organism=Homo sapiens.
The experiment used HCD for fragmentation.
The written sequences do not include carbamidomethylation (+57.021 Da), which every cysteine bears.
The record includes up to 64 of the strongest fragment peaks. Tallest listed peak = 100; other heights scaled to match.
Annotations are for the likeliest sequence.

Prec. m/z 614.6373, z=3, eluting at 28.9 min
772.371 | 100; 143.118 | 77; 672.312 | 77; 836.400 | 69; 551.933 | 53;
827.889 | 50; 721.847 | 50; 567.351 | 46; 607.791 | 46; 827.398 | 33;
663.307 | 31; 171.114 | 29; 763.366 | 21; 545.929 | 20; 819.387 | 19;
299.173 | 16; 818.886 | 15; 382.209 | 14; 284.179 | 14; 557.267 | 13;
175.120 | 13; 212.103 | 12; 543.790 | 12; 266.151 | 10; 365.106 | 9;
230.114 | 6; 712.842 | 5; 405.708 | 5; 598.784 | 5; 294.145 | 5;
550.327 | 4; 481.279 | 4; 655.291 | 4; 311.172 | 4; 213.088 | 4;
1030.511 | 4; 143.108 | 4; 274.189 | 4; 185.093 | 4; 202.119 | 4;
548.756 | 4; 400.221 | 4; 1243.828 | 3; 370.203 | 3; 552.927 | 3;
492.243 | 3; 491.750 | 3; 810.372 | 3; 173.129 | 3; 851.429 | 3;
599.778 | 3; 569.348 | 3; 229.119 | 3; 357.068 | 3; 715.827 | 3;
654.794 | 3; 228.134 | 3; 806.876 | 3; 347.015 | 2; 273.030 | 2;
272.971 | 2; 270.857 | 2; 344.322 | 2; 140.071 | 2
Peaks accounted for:
y1 +R: 175.12
y2 +V: 274.19
y4 +HR: 567.35
y4(2+): 284.18
y6(2+) +GD: 370.20
y8(2+) +NE: 491.75
y9(2+) +M: 557.27
y10(2+) +T: 607.79
y11(2+) +E: 672.31
y12(2+) +V: 721.85
y13(2+) +T: 772.37
y14(2+) +Q: 836.40
b2 +AV: 171.11
b3 +Q: 299.17
b4 +T: 400.22
y4-NH3: 550.33
y9-NH3(2+): 548.76
y10-H2O(2+): 598.78
y11-H2O(2+): 663.31
y12-H2O(2+): 712.84
y13-H2O(2+): 763.37
y14-H2O(2+): 827.40
y14-NH3(2+): 827.89
b4-H2O: 382.21
b5-H2O: 481.28
a2: 143.12
internal QT-CO: 202.12
internal QT-H2O: 212.10
internal VQ: 228.13
internal VE: 229.12
internal QT: 230.11
Call: AVQTVETMNEGDHRVR (confidence 99%)
PTMs: none | Calculated mass: 1840.8850 Da | Precursor mass error: +2.8 ppm | Intensity explained: 77% | From protein: Gem-associated protein 6 (GEMIN6, Q8WXD5) | Organism: Homo sapiens | Measured neutral mass: 1840.890 Da | Order taken from the database: A1-V2, N9-E10, G11-D12, H13-R14